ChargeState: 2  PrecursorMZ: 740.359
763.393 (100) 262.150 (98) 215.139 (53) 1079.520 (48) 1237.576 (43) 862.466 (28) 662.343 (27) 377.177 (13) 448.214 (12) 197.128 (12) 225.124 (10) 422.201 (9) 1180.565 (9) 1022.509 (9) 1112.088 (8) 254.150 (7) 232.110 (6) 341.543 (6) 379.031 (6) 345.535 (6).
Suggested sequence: ELGTGC[+57.0215]VTTLADSR
Posterior probability: 0.99
Elemental formula: C59H102N18O24S
Intensity explained: 88%
From protein: CCR4-NOT transcription complex subunit 1 (LMXM_21_0800, E9AV48)
Taxon: Leishmania mexicana
Residues the ladder does not order: E1-L2, T9-L10, S13-R14
Fragment assignments: 262.150 is y2 | 377.177 is y3 | 448.214 is y4 | 662.343 is y6 | 763.393 is y7 | 862.466 is y8 | 1022.509 is y9 | 1079.520 is y10 | 1180.565 is y11 | 1237.576 is y12 | 225.124 is b2-H2O | 215.139 is a2

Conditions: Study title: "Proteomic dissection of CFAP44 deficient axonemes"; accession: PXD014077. Species sampled: Leishmania mexicana MHOM/GT/2001/U1103. Conditions of this sample: strain: MHOM/GT/2001/U1103 Cas9 T7; material: flagellar skeletons (axonemes) of promastigotes; genotype: parental (Cas9 T7); extract: detergent- and salt-insoluble flagellar skeleton fraction. Cleavage enzyme: trypsin. Mass spectrometer Q Exactive, fragmentation HCD.